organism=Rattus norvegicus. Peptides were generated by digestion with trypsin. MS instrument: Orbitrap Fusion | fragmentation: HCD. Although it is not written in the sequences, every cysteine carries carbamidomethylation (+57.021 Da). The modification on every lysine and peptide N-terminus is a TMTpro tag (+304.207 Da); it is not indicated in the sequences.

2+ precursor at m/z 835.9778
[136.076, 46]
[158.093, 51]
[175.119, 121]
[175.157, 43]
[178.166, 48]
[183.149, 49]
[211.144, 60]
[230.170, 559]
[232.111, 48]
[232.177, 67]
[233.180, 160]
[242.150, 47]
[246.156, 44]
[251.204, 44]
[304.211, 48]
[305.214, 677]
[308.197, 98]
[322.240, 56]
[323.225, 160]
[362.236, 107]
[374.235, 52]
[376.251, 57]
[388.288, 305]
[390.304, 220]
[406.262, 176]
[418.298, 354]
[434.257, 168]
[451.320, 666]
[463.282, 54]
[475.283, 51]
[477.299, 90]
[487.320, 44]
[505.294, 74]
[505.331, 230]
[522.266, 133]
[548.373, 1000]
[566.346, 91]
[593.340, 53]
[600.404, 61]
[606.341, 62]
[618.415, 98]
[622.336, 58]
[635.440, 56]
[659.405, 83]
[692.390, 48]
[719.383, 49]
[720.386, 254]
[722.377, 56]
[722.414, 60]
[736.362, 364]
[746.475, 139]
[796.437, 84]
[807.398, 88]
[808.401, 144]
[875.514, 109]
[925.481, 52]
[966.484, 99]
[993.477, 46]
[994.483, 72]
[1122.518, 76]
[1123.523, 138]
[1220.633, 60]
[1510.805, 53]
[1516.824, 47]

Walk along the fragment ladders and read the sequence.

Charge 2+ and m/z 835.9778 put the neutral mass of the precursor at 1669.941 Da.

Reading the y ions from the C-terminus, with water plus a proton (19.018) as the start:
y1 451.320: +432.302 = K(+304.21)
y2 566.346: +115.026 = D
y4 796.437: +230.091 = maybe E + T, or M + V; order not shown
y5 925.481: +129.044 = E
Delta mass, final y ion to intact peptide (MH+): 745.47 = a gap, left open

In the b series, reading runs from the N-terminus and begins at a proton (1.007):
b1 418.298: +417.291 = L/I with the terminal +304.21
b2 505.331: +87.033 = S
b3 618.415: +113.084 = L/I
b4 746.475: +128.060 = Q
b5 875.514: +129.039 = E
b ion 1220.633: +345.119 = a gap, left open
Subtract the last b ion from the whole peptide (MH+, less water): 432.30 = K(+304.21)

Putting the steps together: LSLQE(230.091 Da)DK. This is not a full sequence. Any L could be I.

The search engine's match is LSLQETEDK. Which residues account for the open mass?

230.091: TE, 230.090 by calculation
Whole peptide: calculated 1669.938 Da, measured 1669.941.

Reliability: firm
Peak assignments:
cleaved tag 305.214
a(1) 390.304
b(1) 418.298
y(1) 451.320
b(2)-H2O 487.320
b(2) 505.331
y(2) 566.346
b(3)-H2O 600.404
b(3) 618.415
b(4) 746.475
y(4) 796.437
b(5) 875.514
y(5) 925.481
b(8) 1220.633
Further peaks fit a co-eluting peptide: GCVDAWEPK (2+), giving b(2) 522.266, y(2) 548.373, b(4) 736.362, b(5) 807.398, b(6) 993.477, b(7) 1122.518